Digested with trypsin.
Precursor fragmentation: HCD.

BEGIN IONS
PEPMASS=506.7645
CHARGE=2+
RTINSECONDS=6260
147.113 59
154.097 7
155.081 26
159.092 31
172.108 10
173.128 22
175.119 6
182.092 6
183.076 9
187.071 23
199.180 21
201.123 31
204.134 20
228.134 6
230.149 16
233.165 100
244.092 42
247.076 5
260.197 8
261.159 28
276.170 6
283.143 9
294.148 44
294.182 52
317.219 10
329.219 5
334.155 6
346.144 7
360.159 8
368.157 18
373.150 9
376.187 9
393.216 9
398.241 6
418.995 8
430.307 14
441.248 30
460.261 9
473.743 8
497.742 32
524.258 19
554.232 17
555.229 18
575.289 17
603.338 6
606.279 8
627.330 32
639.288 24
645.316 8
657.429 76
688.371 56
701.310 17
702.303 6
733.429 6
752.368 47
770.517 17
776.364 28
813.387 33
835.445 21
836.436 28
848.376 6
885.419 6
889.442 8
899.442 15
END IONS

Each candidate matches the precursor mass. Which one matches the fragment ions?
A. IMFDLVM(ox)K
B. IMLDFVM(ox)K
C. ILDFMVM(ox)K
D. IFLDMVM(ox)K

The answer is IFLDMVM(ox)K, option D. b and y ions that find a matching peak: 4 for A, 4 for B, 5 for C and 8 for D.

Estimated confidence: very high, 98%
Labelled peaks: 233.17 -> a(2) | 147.11 -> y(1) | 688.37 -> y(6)-64 | 752.37 -> y(6) | 294.15 -> y(2) | 261.16 -> b(2) | 639.29 -> y(5) | 524.26 -> y(4) | 575.29 -> y(5)-64 | 230.15 -> y(2)-64 | 899.44 -> y(7) | 376.19 -> y(3)-17 | 460.26 -> y(4)-64 | 393.22 -> y(3) | 360.16 -> internal LDM | 346.14 -> internal DMV | 329.22 -> y(3)-64
Probable co-eluting peptide: AGDIGAVIGLK (2+), giving 244.09 -> b(3) | 260.20 -> y(2) | 317.22 -> y(3) | 657.43 -> y(7) | 770.52 -> y(8)